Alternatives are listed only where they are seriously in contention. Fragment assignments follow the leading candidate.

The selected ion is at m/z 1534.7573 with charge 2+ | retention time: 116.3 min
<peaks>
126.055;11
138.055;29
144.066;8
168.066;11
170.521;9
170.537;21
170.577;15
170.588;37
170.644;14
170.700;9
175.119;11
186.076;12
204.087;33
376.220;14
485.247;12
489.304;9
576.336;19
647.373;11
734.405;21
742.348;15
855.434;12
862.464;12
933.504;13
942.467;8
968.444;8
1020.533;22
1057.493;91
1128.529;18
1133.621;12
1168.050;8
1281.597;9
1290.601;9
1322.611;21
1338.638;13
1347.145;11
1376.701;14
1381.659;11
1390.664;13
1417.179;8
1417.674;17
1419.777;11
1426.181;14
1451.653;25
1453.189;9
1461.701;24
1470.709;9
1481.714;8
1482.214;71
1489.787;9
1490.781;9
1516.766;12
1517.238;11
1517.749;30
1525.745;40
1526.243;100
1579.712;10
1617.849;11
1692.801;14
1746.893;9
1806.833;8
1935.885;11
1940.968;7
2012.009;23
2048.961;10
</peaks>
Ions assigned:
  376.220 y_4
  485.247 b_4
  489.304 y_5
  576.336 y_6
  647.373 y_7
  734.405 y_8
  742.348 b_6
  855.434 b_7
  862.464 y_9
  933.504 y_10
  942.467 b_8
  968.444 b_16^2
  1020.533 y_11
  1057.493 b_9
  1128.529 b_10
  1133.621 y_12
  1168.050 b_20^2
  1281.597 b_23-H2O^2
  1290.601 b_23^2
  1322.611 b_11
  1338.638 b_24-NH3^2
  1347.145 b_24^2
  1376.701 y_14
  1381.659 b_25-H2O^2
  1390.664 b_25^2
  1417.179 b_26-H2O^2
  1417.674 b_26-NH3^2
  1426.181 b_26^2
  1451.653 b_12
  1453.189 b_27-NH3^2
  1461.701 b_27^2
  1489.787 y_15
  1490.781 y_15 isotope
  1525.745 precursor-H2O^2
  1526.243 precursor-NH3^2
  1579.712 b_13
  1617.849 y_16
  1692.801 b_14
  1746.893 y_17
  1806.833 b_15
  1935.885 b_16
  1940.968 y_18
  2012.009 y_19
  2048.961 b_17
Potential peptides:
* RQAEQELSDAH(cam)EQLNELSAQSASLSAAK	90%
Modifications: carbamidomethylation on H11
Formula: C125H206N40O50
Calculated mass: 3067.4806 Da
Explained intensity: 67%
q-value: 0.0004
Precursor neutral mass: 3067.500 Da
Order not fixed by the main ion series: R1-E4, Q5-E6

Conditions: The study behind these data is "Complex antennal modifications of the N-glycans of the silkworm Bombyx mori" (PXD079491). The sample comes from Bombyx mori. The sample: extract: HILIC glycopeptide enrichment, trypsin in-solution digest. Protein digestion was performed with trypsin. Instrument and fragmentation method: Q Exactive HF, HCD.